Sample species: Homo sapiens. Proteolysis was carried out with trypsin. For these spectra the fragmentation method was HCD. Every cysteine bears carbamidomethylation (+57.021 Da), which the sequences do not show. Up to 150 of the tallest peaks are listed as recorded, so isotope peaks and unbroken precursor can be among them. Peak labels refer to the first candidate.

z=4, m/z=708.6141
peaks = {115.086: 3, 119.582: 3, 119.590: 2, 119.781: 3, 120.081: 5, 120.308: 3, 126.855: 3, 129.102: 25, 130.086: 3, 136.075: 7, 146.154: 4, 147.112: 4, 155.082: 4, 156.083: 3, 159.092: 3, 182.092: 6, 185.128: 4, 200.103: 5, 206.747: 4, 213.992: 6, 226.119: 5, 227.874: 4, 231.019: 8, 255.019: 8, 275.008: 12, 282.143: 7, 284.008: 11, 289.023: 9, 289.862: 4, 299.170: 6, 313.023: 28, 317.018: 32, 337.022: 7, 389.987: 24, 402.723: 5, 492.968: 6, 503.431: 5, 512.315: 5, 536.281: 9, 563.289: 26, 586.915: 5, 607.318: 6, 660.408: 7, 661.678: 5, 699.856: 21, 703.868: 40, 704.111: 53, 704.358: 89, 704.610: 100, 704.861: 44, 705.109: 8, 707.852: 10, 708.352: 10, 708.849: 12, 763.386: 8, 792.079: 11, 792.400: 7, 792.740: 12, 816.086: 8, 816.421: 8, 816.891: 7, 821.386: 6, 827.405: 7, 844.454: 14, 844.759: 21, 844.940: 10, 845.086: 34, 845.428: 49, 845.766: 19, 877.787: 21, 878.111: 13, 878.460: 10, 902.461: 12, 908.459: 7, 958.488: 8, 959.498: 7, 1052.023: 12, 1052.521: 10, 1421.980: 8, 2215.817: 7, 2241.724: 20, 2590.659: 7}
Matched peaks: 147.112 y(1) +K; 536.281 y(5); 607.318 y(6) +A; 563.289 y(14) 3+; 958.488 y(16) 2+ +LD; 792.079 y(20) 3+; 844.759 y(22) 3+ +SA; 877.787 y(23) 3+ +V; 200.103 b(2) +QA; 299.170 b(3) +V; 129.102 y(1)-H2O; 130.086 y(1)-NH3; 182.092 b(2)-H2O; 282.143 b(3)-NH3; 703.868 prec-H2O 4+; 704.111 prec-NH3 4+; 120.081 imm. F; 136.075 imm. Y; 159.092 imm. W; 704.358 prec-NH3 4+ isotope; 704.610 prec-NH3 4+ 2nd isotope; 704.861 prec-NH3 4+ 3rd isotope; 845.086 y(22) 3+ isotope; 845.428 y(22) 3+ 2nd isotope; 845.766 y(22) 3+ 3rd isotope
Best hit: QAVSASGKWLDGIRKWYYNAAGFNK at M+1, likely or QAVSASGKWLDGIRKWYYN[Deamidated]AAGFNK, long shot
From protein: Cytochrome b-c1 complex subunit 7 (UQCRB, P14927) | Position in protein: 5-29 | Organism: Homo sapiens